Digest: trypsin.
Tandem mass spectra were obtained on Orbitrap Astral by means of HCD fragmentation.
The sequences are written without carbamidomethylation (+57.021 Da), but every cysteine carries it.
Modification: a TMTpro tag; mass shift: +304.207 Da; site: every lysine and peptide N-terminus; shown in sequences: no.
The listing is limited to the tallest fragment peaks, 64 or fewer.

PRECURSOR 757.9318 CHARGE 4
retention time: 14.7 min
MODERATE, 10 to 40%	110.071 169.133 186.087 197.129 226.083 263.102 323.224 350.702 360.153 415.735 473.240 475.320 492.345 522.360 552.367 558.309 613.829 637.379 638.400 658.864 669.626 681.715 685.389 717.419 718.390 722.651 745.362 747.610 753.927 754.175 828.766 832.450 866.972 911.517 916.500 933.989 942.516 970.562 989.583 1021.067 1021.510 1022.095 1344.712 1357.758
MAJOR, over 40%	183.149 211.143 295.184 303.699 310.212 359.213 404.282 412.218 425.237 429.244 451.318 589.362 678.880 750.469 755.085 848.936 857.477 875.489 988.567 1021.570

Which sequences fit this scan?
VANQASLPLVDFIIQNGGHLDAK, probability 99%

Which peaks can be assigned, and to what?
m/z 451.318: y1
m/z 522.360: y2
m/z 637.379: y3
m/z 750.469: y4
m/z 558.309: y8++
m/z 678.880: y10++
m/z 1021.067: y16++
m/z 404.282: b1
m/z 475.320: b2
m/z 589.362: b3
m/z 717.419: b4
m/z 875.489: b6
m/z 988.567: b7
m/z 613.829: y9-NH3++
m/z 857.477: b6-H2O
m/z 970.562: b7-H2O
m/z 310.212: PLV internal
m/z 425.237: PLVD internal
m/z 685.389: PLVDFI internal
m/z 110.071: imm H

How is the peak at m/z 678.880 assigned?
The peak at m/z 678.880 comes from y10++, that is, the last 10 residues (IQNGGHLDAK), charge 2+.

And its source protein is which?
Arf-GAP with SH3 domain, ANK repeat and PH domain-containing protein 3 (ASAP3, Q8TDY4), residues 596 to 618.

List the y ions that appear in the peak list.
y1, y2, y3, y4, y8, y10 and y16.